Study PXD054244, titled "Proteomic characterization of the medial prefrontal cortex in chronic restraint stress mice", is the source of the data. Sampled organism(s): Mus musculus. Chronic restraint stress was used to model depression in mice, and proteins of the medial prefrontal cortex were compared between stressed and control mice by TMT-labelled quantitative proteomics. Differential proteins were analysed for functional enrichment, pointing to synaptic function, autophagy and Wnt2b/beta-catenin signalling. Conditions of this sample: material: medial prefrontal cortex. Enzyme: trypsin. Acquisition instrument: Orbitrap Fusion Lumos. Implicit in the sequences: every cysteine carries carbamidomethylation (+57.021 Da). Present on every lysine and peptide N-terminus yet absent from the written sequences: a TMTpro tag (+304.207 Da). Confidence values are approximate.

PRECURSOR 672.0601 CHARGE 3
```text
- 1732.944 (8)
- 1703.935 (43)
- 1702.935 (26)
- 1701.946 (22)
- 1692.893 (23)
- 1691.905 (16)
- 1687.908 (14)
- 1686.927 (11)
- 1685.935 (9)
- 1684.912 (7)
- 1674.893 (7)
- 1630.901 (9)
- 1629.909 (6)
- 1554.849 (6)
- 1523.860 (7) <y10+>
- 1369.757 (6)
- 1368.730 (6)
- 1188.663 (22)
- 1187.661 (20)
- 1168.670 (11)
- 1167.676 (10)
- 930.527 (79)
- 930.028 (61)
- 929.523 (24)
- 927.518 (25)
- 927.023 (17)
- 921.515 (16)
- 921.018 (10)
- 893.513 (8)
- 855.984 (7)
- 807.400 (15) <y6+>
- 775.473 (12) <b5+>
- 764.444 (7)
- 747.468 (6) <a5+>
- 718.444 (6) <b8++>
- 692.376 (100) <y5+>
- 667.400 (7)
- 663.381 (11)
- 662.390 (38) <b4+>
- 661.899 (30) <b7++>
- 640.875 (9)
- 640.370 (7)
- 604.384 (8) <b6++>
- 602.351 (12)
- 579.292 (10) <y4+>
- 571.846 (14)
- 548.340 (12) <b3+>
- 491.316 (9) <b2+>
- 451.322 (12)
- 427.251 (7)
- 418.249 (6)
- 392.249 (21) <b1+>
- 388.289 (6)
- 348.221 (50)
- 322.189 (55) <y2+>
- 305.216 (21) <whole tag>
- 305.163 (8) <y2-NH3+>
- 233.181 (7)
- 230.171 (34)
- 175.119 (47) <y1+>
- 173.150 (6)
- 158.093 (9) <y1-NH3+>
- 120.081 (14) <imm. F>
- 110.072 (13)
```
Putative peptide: SVGNIKDIQEFR
Match probability: 99%
Other contenders: none close
Chemical formula: C77[13C]14H150N20[15N]4O26
Mass error: +4.0 ppm
Intensity explained: 37%
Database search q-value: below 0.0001
Protein: Glutamate receptor 3 (Gria3, Q9Z2W9)
Location: 186-197
Organism: Mus musculus
Neutral mass: 2013.158 Da